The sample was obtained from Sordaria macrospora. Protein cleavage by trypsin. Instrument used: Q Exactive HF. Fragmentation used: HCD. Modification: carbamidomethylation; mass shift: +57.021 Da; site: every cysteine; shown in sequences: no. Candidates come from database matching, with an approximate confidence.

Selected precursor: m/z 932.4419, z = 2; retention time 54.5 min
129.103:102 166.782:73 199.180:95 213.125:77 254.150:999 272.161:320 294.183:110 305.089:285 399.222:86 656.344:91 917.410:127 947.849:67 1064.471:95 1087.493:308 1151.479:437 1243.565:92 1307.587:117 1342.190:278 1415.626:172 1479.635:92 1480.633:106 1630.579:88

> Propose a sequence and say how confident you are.
ASLLGDGVSM[+15.9949]TCSQFFK (secure)

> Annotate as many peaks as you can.
294.183 -> y2 +FK | 656.344 -> y5 +SQF | 917.410 -> y7 +TC | 1064.471 -> y8 +M[+15.9949] | 1151.479 -> y9 +S | 1307.587 -> y11 +GV | 1479.635 -> y13 +GD | 272.161 -> b3 +ASL | 129.103 -> y1-H2O | 1087.493 -> y9-CH4SO | 254.150 -> b3-H2O | 1480.633 -> y13 iso1

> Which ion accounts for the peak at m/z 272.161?
m/z 272.161, ion b3, the first 3 residues (ASL), charge 1+.

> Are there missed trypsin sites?
Missed sites: 0.